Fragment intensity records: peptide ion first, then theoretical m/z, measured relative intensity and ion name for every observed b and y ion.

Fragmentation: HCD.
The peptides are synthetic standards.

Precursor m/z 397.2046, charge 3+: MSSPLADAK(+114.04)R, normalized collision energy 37
• 175.119 → 390 y1
• 219.080 → 80 b2
• 306.112 → 50 b3
• 403.165 → 70 b4
• 417.257 → 140 y2
• 442.751 → 40 y7^2
• 488.294 → 740 y3
• 516.249 → 30 b5
• 603.321 → 620 y4
• 674.358 → 1000 y5
• 787.442 → 460 y6
• 884.495 → 110 y7

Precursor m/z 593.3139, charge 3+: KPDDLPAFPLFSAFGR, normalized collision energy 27
• 175.119 → 20 y1
• 226.155 → 20 b2
• 232.140 → 30 y2
• 333.676 → 90 b6^2
• 342.677 → 50 y6^2
• 369.195 → 30 b7^2
• 379.209 → 120 y3
• 442.729 → 110 b8^2
• 447.745 → 990 y8^2
• 450.246 → 190 y4
• 491.256 → 220 b9^2
• 521.279 → 100 y9^2
• 537.278 → 570 y5
• 547.798 → 40 b10^2
• 569.293 → 150 b5
• 621.332 → 20 b11^2
• 666.346 → 30 b6
• 684.346 → 1000 y6
• 719.380 → 20 y13^2
• 737.383 → 700 b7
• 797.430 → 290 y7
• 884.451 → 950 b8
• 894.483 → 560 y8
• 1094.588 → 100 b10

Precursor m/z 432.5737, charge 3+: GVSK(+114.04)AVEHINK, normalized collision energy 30
• 147.113 → 200 y1
• 157.097 → 470 b2
• 244.129 → 90 b3
• 256.153 → 110 y4^2
• 261.156 → 490 y2
• 320.674 → 30 y5^2
• 370.208 → 60 y6^2
• 374.240 → 230 y3
• 405.727 → 150 y7^2
• 511.299 → 330 y4
• 518.283 → 50 b9^2
• 526.796 → 170 y8^2
• 570.312 → 840 y9^2
• 640.341 → 330 y5
• 739.410 → 410 y6
• 810.447 → 1000 y7

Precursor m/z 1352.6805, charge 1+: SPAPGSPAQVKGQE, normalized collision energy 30
• 410.203 → 80 b5
• 461.235 → 190 y4
• 497.235 → 90 b6
• 560.304 → 110 y5
• 688.362 → 70 y6
• 793.384 → 120 b9
• 856.452 → 570 y8
• 892.452 → 320 b10
• 943.484 → 90 y9
• 1020.547 → 190 b11
• 1077.569 → 70 b12
• 1097.559 → 1000 y11
• 1168.596 → 350 y12
• 1205.627 → 240 b13

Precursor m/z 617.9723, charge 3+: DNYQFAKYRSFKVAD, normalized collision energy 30
• 134.045 → 130 y1
• 205.082 → 410 y2
• 230.077 → 1000 b2
• 304.150 → 50 y3
• 393.140 → 230 b3
• 411.727 → 40 y7^2
• 493.259 → 250 y8^2
• 521.199 → 80 b4
• 557.306 → 120 y9^2
• 579.314 → 100 y5
• 592.825 → 270 y10^2
• 666.359 → 920 y11^2
• 730.388 → 680 y12^2
• 774.883 → 240 b12^2
• 811.920 → 560 y13^2
• 824.418 → 160 b13^2
• 985.510 → 50 y8
• 1184.642 → 40 y10

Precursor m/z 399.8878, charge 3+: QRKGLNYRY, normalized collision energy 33
• 182.081 → 70 y1
• 235.645 → 40 b4^2
• 285.167 → 120 b2
• 292.187 → 40 b5^2
• 338.182 → 550 y2
• 413.262 → 80 b3
• 430.741 → 40 b7^2
• 457.248 → 40 y7^2
• 470.283 → 230 b4
• 501.246 → 1000 y3
• 508.791 → 40 b8^2
• 535.299 → 110 y8^2
• 583.367 → 160 b5
• 615.289 → 970 y4
• 697.410 → 10 b6
• 728.373 → 70 y5
• 785.394 → 110 y6
• 913.489 → 20 y7

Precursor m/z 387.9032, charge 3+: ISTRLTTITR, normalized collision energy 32
• 175.119 → 110 y1
• 201.123 → 10 b2
• 276.167 → 30 y2
• 389.251 → 30 y3
• 430.769 → 10 y7^2
• 481.293 → 160 y8^2
• 490.298 → 50 y4
• 524.809 → 1000 y9^2
• 591.346 → 60 y5
• 704.430 → 60 y6
• 773.452 → 20 b7

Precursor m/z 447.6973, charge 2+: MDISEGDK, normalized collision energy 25
• 147.113 → 60 y1
• 247.075 → 500 b2
• 262.140 → 30 y2
• 319.161 → 120 y3
• 324.664 → 30 y6^2
• 360.159 → 50 b3
• 447.191 → 40 b4
• 448.204 → 220 y4
• 535.236 → 540 y5
• 648.320 → 700 y6
• 763.347 → 1000 y7

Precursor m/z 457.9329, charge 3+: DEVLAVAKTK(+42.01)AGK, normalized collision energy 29
• 147.113 → 90 y1
• 204.134 → 60 y2
• 245.077 → 830 b2
• 275.171 → 60 y3
• 337.713 → 60 y6^2
• 344.145 → 150 b3
• 373.232 → 270 y7^2
• 422.766 → 440 y8^2
• 445.277 → 60 y4
• 458.285 → 1000 y9^2
• 514.827 → 780 y10^2
• 546.325 → 210 y5
• 564.361 → 680 y11^2
• 628.882 → 30 y12^2
• 674.420 → 210 y6
• 745.457 → 490 y7
• 844.525 → 190 y8
• 915.562 → 240 y9

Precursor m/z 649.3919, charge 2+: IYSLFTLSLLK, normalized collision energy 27
• 147.113 → 50 y1
• 260.197 → 60 y2
• 277.155 → 400 b2
• 364.187 → 180 b3
• 373.281 → 40 y3
• 460.313 → 90 y4
• 477.271 → 20 b4
• 573.397 → 60 y5
• 592.850 → 50 y10^2
• 674.445 → 220 y6
• 821.513 → 440 y7
• 934.597 → 160 y8
• 1021.629 → 1000 y9
• 1184.693 → 180 y10

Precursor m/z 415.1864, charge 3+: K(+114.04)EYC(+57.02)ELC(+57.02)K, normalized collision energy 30
• 147.113 → 840 y1
• 307.143 → 1000 y2
• 355.154 → 190 y5^2
• 372.188 → 800 b2
• 420.228 → 750 y3
• 535.251 → 430 b3
• 549.270 → 850 y4
• 709.301 → 880 y5
• 824.324 → 160 b5
• 872.364 → 160 y6

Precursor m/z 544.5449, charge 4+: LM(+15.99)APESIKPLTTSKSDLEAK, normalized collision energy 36
• 147.113 → 460 y1
• 218.150 → 1000 y2
• 261.127 → 570 b2
• 288.155 → 20 y5^2
• 332.164 → 290 b3
• 347.193 → 110 y3
• 395.719 → 70 y7^2
• 430.570 → 90 y12^3
• 439.235 → 90 y8^2
• 460.277 → 340 y4
• 473.268 → 20 y13^3
• 489.759 → 70 y9^2
• 492.265 → 20 b9^2
• 539.973 → 40 y15^3
• 540.283 → 210 y10^2
• 558.259 → 30 b5
• 575.304 → 160 y5
• 582.988 → 60 y16^3
• 596.825 → 140 y11^2
• 615.339 → 780 y17^3
• 639.018 → 200 y18^3
• 645.351 → 630 y12^2
• 662.336 → 750 y6
• 688.029 → 20 y19^3
• 693.371 → 50 b13^2
• 709.398 → 330 y13^2
• 758.375 → 40 b7
• 765.940 → 40 y14^2
• 790.430 → 180 y7
• 800.934 → 50 b15^2
• 809.457 → 250 y15^2
• 858.448 → 30 b16^2
• 873.978 → 190 y16^2
• 877.463 → 280 y8
• 914.990 → 20 b17^2
• 922.504 → 270 y17^2
• 978.510 → 230 y9
• 979.511 → 100 b18^2
• 1079.558 → 240 y10
• 1192.642 → 60 y11
• 1289.695 → 440 y12
• 1417.790 → 50 y13